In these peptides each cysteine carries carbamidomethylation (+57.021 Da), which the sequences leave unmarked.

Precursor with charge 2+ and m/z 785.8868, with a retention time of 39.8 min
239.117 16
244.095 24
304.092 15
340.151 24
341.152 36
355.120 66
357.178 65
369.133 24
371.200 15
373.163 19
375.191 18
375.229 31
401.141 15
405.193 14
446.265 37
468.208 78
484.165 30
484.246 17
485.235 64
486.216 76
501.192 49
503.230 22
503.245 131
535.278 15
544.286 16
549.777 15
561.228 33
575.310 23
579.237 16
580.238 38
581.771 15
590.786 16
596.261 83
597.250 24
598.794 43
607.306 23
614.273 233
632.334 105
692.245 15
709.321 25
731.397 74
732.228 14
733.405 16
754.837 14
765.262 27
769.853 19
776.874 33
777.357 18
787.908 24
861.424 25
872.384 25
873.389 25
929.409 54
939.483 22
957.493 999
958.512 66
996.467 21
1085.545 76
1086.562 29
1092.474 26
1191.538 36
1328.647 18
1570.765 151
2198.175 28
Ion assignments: y3 = 375.229, y4 = 446.265, y5 = 575.310, y6 = 632.334, y7 = 731.397, y9 = 957.493, y10 = 1085.545, y11(2+) = 607.306, y12 = 1328.647, b4 = 486.216, b5 = 614.273, b9 = 996.467, y9-H2O = 939.483, y11-NH3(2+) = 598.794, b3-H2O = 340.151, b4-H2O = 468.208, b5-H2O = 596.261, b5-NH3 = 597.250, parent-H2O(2+) = 776.874, parent-NH3(2+) = 777.357, parent = 1570.765, internal-LDQQ = 485.235
Leading candidate: ELDQQPEVGEASLR
Estimated probability: 99%
Molecular formula: C65H107N19O26 | Calculated monoisotopic mass: 1569.7635 Da | Bonds covered: 9 of 13 | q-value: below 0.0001 | Taxon: Bos taurus
Likely interfering peptide: YAM[Oxidation]VYGYNAAYDR (2+, m/z 786.84): y6 = 709.321, y7 = 872.384, y8 = 929.409, y10 = 1191.538

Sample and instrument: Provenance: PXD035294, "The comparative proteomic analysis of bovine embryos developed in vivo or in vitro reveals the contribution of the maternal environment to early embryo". This one is from Bos taurus. Experimental condition: material: pool of 4 embryos; time: 4-6 cell stage. Enzyme: trypsin. The data come from timsTOF.